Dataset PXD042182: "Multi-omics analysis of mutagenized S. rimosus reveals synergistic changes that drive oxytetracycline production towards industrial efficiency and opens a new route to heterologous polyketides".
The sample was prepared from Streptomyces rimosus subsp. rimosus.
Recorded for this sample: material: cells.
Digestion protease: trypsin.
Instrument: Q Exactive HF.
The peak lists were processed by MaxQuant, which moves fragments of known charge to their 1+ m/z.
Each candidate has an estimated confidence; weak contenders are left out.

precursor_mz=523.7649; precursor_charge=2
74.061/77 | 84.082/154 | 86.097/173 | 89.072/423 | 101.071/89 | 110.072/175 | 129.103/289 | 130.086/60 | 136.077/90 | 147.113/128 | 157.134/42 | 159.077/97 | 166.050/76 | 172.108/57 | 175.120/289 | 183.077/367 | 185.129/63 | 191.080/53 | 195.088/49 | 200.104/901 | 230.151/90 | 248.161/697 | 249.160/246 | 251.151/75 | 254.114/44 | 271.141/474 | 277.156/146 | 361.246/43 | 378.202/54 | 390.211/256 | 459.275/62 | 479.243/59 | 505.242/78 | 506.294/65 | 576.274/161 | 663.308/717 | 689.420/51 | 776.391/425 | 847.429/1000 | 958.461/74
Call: AQALSADQSR
Confidence: near certain, 99%
Other possibilities: n/a
Mods: none | Theoretical neutral mass: 1045.5152 Da | Bond coverage: 7 of 9 | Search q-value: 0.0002 | Organism: Streptomyces rimosus | Order not fixed by the main ion series: A1-Q2, Q8-S9
Fragment matches:
86.097,immonium L/I
101.071,immonium Q
157.134,AL-CO internal
159.077,SA internal
172.108,a2
175.120,y1
183.077,b2-NH3
185.129,AL internal
200.104,b2
254.114,b3-NH3
271.141,b3
390.211,y3
479.243,y9-H2O++
505.242,y4
576.274,y5
663.308,y6
776.391,y7
847.429,y8
958.461,y9-NH3